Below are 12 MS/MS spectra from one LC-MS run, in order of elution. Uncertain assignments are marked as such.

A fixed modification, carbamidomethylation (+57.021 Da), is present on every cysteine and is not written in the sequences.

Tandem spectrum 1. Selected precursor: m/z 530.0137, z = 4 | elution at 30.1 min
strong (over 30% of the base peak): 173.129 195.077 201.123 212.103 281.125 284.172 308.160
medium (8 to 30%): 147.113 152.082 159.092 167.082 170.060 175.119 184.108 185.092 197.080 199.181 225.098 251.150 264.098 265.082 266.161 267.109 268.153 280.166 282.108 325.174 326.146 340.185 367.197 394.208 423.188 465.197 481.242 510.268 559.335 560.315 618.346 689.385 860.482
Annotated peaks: none
Interpretation: unassigned

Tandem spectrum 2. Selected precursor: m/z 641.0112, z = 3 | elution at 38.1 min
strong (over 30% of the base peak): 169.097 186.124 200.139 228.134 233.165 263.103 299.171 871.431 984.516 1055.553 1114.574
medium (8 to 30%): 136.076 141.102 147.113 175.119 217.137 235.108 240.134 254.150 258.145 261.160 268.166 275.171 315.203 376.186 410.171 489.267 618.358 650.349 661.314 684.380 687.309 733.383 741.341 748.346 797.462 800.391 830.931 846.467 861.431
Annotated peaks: none
Interpretation: none found
Some peaks fit a peptide that may have been co-isolated: NLAIALYYGER, 2+, precursor 641.84. Ions: y1 175.119, b2 228.134, b3 299.171, y5 687.309, y6 800.391, y7 871.431, y8 984.516, y9 1055.553

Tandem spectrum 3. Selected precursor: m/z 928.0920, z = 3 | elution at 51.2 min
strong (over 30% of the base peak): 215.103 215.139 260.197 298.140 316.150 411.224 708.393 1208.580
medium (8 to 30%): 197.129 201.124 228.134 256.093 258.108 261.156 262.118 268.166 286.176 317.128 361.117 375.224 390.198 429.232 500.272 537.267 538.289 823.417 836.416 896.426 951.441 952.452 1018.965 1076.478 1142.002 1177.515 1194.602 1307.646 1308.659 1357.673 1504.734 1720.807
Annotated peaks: none
Interpretation: no confident match
Some peaks fit a peptide that may have been co-isolated: ATINFVGSIDGELFEGGK, 2+, precursor 927.47. Ions: y3 261.156, b3 286.176, y4 390.198, y5 537.267, y8 836.416, y9 951.441, y12 1208.580, y13 1307.646

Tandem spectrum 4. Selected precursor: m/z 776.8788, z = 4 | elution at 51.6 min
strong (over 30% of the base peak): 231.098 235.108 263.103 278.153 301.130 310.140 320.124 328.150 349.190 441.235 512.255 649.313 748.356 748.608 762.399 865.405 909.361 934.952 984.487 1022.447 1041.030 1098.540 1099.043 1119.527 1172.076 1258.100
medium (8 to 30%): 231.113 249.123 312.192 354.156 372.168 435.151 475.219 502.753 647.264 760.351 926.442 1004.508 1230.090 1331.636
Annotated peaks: none
Interpretation: unassigned

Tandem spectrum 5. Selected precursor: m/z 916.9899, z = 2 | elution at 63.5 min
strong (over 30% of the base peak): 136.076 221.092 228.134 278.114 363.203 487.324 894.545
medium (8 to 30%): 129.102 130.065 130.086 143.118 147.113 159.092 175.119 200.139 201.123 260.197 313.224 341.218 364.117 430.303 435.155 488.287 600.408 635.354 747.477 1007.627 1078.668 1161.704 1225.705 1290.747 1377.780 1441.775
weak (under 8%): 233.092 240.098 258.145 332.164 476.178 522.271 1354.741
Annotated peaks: {"y1 +K": 147.113, "y2 +I": 260.197, "y4 +GI": 430.303, "y5 +G": 487.324, "y6 +I": 600.408, "y7 +F": 747.477, "y8 +F": 894.545, "y9 +I": 1007.627, "y10 +A": 1078.668, "y11 +M[Oxidation]": 1225.705, "y12 +E": 1354.741, "y13 +S": 1441.775, "b2 +YG": 221.092, "b3 +G": 278.114, "y1-H2O": 129.102, "y1-NH3": 130.086, "y11-CH4SO": 1161.704, "y12-CH4SO": 1290.747, "y13-CH4SO": 1377.780, "int. LS": 201.123, "int. GGL": 228.134, "int. GLS": 258.145, "int. M[Oxidation]AI": 332.164, "int. IGGI": 341.218, "int. SEM[Oxidation]": 364.117, "int. SEM[Oxidation]A": 435.155, "imm Y": 136.076}
Interpretation: YGGLSEM[Oxidation]AIFFIGGIIK at M+1 (confidence 90%)
Residues whose order the peaks leave open: Y1-G2, G14-I15

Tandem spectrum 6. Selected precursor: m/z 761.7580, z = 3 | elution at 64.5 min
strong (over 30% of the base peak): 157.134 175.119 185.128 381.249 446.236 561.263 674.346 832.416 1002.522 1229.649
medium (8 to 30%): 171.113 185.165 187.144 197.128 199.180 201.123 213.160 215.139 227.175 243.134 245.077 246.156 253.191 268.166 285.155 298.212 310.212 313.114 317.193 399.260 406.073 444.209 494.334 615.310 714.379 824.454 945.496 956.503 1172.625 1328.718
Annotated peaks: none
Interpretation: no confident match

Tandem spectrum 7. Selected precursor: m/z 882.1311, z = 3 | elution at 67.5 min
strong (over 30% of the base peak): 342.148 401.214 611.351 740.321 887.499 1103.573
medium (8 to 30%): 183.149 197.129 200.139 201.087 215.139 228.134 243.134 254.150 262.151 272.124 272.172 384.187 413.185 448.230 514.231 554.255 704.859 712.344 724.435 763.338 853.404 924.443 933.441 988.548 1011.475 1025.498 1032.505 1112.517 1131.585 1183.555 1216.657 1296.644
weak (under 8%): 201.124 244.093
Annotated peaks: none
Interpretation: no peptide assigned

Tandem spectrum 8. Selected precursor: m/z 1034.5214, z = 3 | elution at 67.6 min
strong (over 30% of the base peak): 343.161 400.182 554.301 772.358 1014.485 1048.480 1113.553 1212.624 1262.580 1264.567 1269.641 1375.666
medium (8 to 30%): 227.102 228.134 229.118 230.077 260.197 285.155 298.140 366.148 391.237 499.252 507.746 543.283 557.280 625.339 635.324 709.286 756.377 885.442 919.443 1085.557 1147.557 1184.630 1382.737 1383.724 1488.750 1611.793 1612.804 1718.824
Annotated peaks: none
Interpretation: no peptide assigned

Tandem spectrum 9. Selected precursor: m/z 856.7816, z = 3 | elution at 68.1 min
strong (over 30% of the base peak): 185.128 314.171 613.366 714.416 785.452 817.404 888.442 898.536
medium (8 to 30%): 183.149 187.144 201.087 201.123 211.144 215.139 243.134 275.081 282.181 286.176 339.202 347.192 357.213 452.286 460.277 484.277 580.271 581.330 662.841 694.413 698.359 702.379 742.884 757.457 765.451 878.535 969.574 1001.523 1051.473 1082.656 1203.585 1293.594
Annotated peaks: none
Interpretation: no reliable match

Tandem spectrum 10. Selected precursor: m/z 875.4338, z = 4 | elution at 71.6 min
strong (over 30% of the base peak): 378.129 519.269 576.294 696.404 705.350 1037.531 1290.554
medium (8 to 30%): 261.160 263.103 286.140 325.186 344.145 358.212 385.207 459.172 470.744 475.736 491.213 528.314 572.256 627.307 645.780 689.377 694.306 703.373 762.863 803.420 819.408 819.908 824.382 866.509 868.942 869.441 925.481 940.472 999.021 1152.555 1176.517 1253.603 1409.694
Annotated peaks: none
Interpretation: no confident match

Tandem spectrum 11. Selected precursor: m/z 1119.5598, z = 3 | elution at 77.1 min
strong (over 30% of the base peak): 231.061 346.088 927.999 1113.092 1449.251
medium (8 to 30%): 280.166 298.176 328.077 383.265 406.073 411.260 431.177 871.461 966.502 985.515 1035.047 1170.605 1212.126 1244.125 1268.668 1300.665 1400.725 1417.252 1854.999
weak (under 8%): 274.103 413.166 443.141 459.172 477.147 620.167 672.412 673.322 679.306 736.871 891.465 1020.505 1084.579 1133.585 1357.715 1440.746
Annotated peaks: none
Interpretation: no reliable match

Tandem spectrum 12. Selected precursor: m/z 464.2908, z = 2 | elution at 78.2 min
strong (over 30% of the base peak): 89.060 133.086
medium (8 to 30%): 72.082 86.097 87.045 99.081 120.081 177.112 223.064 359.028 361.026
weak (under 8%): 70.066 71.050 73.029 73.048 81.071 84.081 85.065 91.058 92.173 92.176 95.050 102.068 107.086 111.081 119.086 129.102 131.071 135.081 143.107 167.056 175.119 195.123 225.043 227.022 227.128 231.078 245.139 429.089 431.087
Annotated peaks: none
Interpretation: unassigned

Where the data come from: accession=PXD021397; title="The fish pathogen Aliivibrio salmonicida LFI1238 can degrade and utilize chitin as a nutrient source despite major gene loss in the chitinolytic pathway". Sample from Aliivibrio salmonicida LFI1238. The study tests whether the fish pathogen Aliivibrio salmonicida LFI1238 can degrade and use chitin despite gene decay in its chitinolytic pathway. Proteomics was done on cultures grown on beta-chitin as the sole carbon source, split into supernatant, cell pellet and substrate-bound fractions, to detect the chitinase and lytic polysaccharide monooxygenases. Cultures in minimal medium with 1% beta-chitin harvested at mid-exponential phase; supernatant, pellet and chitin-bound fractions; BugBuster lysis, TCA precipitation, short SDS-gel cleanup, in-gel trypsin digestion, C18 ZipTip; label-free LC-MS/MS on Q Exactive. Digested with trypsin. Run on Q Exactive, fragmented with HCD.